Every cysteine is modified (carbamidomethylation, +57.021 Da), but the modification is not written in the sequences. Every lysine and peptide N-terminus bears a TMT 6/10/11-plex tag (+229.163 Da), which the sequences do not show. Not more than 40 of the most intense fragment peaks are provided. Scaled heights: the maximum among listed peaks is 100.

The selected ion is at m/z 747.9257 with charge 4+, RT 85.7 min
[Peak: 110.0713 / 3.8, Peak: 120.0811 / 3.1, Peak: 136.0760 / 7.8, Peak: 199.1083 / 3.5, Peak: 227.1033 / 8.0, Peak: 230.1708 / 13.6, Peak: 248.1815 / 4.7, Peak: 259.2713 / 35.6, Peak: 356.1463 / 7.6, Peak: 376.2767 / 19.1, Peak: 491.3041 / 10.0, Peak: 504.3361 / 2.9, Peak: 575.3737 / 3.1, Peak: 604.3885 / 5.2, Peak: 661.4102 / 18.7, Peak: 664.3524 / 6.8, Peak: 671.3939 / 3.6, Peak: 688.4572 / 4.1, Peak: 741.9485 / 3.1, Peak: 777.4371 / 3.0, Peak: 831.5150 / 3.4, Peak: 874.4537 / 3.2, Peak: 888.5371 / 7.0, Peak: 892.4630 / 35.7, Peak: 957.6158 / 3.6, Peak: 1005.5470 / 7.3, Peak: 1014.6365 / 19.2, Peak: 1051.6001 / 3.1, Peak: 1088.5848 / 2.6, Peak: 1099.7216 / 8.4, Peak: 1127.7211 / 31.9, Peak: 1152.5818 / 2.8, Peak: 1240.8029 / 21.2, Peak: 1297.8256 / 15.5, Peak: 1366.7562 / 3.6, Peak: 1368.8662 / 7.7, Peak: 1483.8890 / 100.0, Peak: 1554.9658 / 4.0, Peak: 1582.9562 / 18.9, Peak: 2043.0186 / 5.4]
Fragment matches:
y(1)+	376.28
y(2)+	491.30
y(3)+	604.39
y(4)+	661.41
y(6)+	831.52
y(7)+	888.54
y(8)+	1051.60
b(5)+	957.62
b(6)+	1014.64
b(7)+	1127.72
b(8)+	1240.80
b(9)+	1297.83
b(10)+	1368.87
b(11)+	1483.89
b(12)+	1582.96
a(7)+	1099.72
a(12)+	1554.97
int. PE-CO	199.11
int. PE	227.10
int. PEE	356.15
Y immonium	136.08
tag ion	230.17
Best hit: KAGELGLLGADVPEEYGGLGLDK, probability 0.99
Calculated mass: 2987.6788 Da
Mass error: -1.7 ppm
Explained intensity: 72%
Bond coverage: 15 of 22
Organism: Bacillus subtilis
Observed mass: 2987.674 Da
Residues whose order the peaks leave open: K1-L5, P13-E15, G18-L19

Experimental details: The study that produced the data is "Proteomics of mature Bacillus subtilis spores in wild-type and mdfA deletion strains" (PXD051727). Organism(s): Bacillus subtilis PY79. The peptides result from digestion with trypsin. MS instrument: Orbitrap Fusion.